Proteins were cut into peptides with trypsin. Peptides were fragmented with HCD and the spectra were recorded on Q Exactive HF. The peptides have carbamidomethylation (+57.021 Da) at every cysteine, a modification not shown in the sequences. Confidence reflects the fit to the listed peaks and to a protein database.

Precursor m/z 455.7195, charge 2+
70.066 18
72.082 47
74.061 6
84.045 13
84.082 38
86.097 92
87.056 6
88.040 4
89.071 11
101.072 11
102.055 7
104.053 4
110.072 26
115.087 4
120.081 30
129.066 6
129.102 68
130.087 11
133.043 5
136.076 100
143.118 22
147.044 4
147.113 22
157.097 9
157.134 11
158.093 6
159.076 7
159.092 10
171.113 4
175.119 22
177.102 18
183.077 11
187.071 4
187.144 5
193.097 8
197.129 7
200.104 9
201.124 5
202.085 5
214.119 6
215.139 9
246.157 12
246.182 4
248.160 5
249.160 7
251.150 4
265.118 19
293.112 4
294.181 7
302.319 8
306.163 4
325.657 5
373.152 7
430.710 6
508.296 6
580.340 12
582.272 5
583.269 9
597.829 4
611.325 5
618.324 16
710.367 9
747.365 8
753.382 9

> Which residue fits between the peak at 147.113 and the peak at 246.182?
They sit 99.069 apart, and that matches valine (V) (residue mass 99.068).

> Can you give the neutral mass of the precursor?
It is 909.424 Da, since (m/z − 1.00728) × 2 gives that value.

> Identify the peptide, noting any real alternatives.
YEGEWVK, probability 95%

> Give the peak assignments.
72.082 -> imm. V | 84.045 -> imm. E-H2O | 84.082 -> imm. K-NH3 | 102.055 -> imm. E | 129.102 -> y1-H2O | 130.087 -> y1-NH3 | 136.076 -> imm. Y | 147.113 -> y1 | 159.092 -> imm. W | 246.182 -> y2 | 265.118 -> a2 | 293.112 -> b2 | 373.152 -> internal GEW | 618.324 -> y5 | 747.365 -> y6

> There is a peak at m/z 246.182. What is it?
The peak at m/z 246.182 belongs to y2, i.e. the last 2 residues (VK), charge 1+.

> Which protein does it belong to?
Putative Phosphatidylinositol-4-phosphate 5-kinase (QR46_3973, A0A132NPW1), residues 167 to 173.

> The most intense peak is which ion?
Ion imm. Y is the peak at m/z 136.076: the immonium ion of tyrosine.